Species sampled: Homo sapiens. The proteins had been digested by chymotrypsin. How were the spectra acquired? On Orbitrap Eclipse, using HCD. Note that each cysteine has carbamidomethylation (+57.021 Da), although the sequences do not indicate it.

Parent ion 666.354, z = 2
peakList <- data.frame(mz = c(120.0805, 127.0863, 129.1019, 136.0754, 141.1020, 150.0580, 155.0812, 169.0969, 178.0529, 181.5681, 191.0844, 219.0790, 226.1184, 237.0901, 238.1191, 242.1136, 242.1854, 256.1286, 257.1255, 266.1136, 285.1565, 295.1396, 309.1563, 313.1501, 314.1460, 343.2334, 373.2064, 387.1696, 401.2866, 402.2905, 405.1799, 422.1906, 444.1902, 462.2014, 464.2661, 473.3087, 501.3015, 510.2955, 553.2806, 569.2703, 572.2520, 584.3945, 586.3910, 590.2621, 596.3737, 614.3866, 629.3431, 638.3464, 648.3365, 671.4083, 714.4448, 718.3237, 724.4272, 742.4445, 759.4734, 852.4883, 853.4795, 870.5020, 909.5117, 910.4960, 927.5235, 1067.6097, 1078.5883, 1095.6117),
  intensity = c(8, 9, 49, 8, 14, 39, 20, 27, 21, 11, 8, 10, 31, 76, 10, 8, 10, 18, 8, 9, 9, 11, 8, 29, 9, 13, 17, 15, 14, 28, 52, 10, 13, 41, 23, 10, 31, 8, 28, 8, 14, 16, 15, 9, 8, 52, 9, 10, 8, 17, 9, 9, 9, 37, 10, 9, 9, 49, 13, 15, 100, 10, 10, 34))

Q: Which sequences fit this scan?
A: KLTSAIGAQGPASM (prob. 0.99)

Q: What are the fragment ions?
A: 150.0580 = y1, 237.0901 = y2, 405.1799 = y4, 462.2014 = y5, 590.2621 = y6, 718.3237 = y8, 242.1854 = b2, 343.2334 = b3, 501.3015 = b5, 614.3866 = b6, 671.4083 = b7, 742.4445 = b8, 870.5020 = b9, 927.5235 = b10, 464.2661 = b10^2, 1095.6117 = b12, 219.0790 = y2-H2O, 387.1696 = y4-H2O, 444.1902 = y5-H2O, 572.2520 = y6-H2O, 596.3737 = b6-H2O, 724.4272 = b8-H2O, 852.4883 = b9-H2O, 853.4795 = b9-NH3, 909.5117 = b10-H2O, 910.4960 = b10-NH3, 1078.5883 = b12-NH3, 473.3087 = a5, 586.3910 = a6, 714.4448 = a8, 127.0863 = GP-CO internal, 141.1020 = PA-CO internal, 155.0812 = GP internal, 169.0969 = PA internal, 226.1184 = GPA internal, 238.1191 = PAS-H2O internal, 256.1286 = PAS internal, 257.1255 = GAQ internal, 313.1501 = GPAS internal, 314.1460 = GAQG internal, 373.2064 = LTSA internal